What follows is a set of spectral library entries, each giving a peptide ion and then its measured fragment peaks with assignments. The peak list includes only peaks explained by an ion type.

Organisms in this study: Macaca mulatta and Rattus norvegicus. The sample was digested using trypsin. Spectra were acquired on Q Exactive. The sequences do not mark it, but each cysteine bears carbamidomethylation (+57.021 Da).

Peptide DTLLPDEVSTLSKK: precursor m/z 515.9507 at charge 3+
    (129.102 999) "y1-18"
    (552.298 934) "y10^2"
    (189.087 526) "a2"
    (663.403 444) "y6"
    (147.113 374) "y1"
    (312.154 355) "b3-18"
    (217.081 315) "b2"
    (1006.539 308) "y9"
    (342.129 259) "PDE internal"
    (1103.594 237) "y10"
    (130.086 223) "y1-17"
    (199.071 188) "b2-18"
    (891.513 180) "y8"
    (608.839 138) "y11^2"
    (441.197 126) "PDEV internal"
    (330.165 114) "b3"
    (762.467 112) "y7"
    (362.239 109) "y3"
Assignment confidence: 99%

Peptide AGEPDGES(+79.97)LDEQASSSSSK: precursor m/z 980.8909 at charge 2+
    (803.340 999) "y16-98^2"
    (1025.429 741) "y10"
    (582.272 693) "y6"
    (910.414 561) "y9"
    (1207.540 505) "y12-98"
    (931.892 473) "precursor-98^2"
    (1393.609 466) "y14-98"
    (653.303 412) "y7"
    (781.367 376) "y8"
    (234.144 361) "y2"
    (213.087 340) "PD internal"
    (1508.629 337) "y15-98"
    (399.151 202) "GEPD internal"
    (495.240 189) "y5"
    (258.108 181) "b3"
    (270.108 159) "PDG internal"
    (852.328 157) "y16^2"
    (321.176 141) "y3"
    (1605.677 130) "y16-98"
    (408.209 100) "y4"
    (147.113 91) "y1"
Assignment confidence: 99%

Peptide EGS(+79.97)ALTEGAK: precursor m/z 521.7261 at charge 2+
    (505.260 999) "y5"
    (129.102 959) "y1-18"
    (618.343 559) "y6"
    (147.112 467) "y1"
    (84.081 457) "imm. K-17"
    (275.170 368) "y3"
    (86.097 361) "imm. L/I"
    (102.055 315) "a1"
    (404.214 265) "y4"
    (130.086 214) "y1-17"
    (84.045 196) "imm. E-18"
    (689.380 145) "y7"
    (169.060 128) "b2-18"
    (408.215 118) "y9-98^2"
    (200.139 116) "y2-18"
    (258.144 105) "y3-17"
    (218.148 90) "y2"
    (386.202 89) "y4-18"
    (758.402 82) "y8-98"
    (159.076 79) "a2"
    (336.060 53) "b3-18"
    (487.246 51) "y5-18"
    (379.706 50) "y8-98^2"
    (601.317 48) "y6-17"
    (74.061 45) "imm. T"
    (600.328 44) "y6-18"
    (187.071 42) "b2"
Assignment confidence: 99%

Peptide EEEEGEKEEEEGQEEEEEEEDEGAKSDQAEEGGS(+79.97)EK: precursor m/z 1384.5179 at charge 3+
    (459.218 999) "y5-98"
    (1118.456 947) "y11-98"
    (1351.855 898) "precursor-98^3"
    (588.259 696) "y6-98"
    (960.376 586) "b8"
    (916.394 569) "y9-98"
    (1089.415 561) "b9"
    (752.330 536) "y15-98^2"
    (788.339 475) "y8-98"
    (1218.459 445) "b10"
    (370.123 430) "b3-18"
    (1246.544 426) "y12-98"
    (942.367 419) "b8-18"
    (557.193 413) "y5"
    (388.135 387) "b3"
    (1374.606 379) "y14-98"
    (831.327 376) "b7"
    (1216.420 357) "y11"
    (1071.407 341) "b9-18"
    (1532.586 339) "b13"
    (717.302 338) "y7-98"
    (1031.426 319) "y10-98"
    (1790.690 306) "b15"
    (1503.654 305) "y15-98"
    (688.313 293) "y14-98^2 iso1"
    (703.234 287) "b6"
    (1618.692 284) "y16-98"
    (687.807 275) "y14-98^2"
    (1919.731 269) "b16"
    (1661.658 268) "b14"
    (1329.497 255) "b11-18"
    (809.842 251) "y16-98^2"
    (402.198 239) "y4-98"
    (316.112 235) "EEG internal"
    (2550.888 234) "b21"
    (2048.761 229) "b17"
    (886.318 222) "y8"
    (499.167 221) "b4-18"
    (997.350 220) "y9-17"
    (1772.651 218) "b15-18"
    (1643.608 217) "b14-18"
    (685.237 207) "b6-18"
    (623.780 203) "y12-98^2"
    (874.366 203) "y17-98^2"
    (1378.846 203) "precursor-17^3"
    (1132.449 200) "y21-98^2"
    (813.312 196) "b7-18"
    (1569.585 196) "b27^2"
Assignment confidence: 99%

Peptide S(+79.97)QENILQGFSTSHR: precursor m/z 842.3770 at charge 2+
    (919.433 999) "y8"
    (1032.521 963) "y9"
    (791.376 887) "y7"
    (175.118 674) "y1"
    (554.257 393) "b5-98"
    (327.128 387) "b3-98"
    (441.169 350) "b4-98"
    (1259.647 330) "y11"
    (1145.601 304) "y10"
    (587.284 277) "y5"
    (621.812 193) "y11-17^2"
    (621.314 193) "y11-18^2"
    (198.087 178) "b2-98"
Assignment confidence: 99%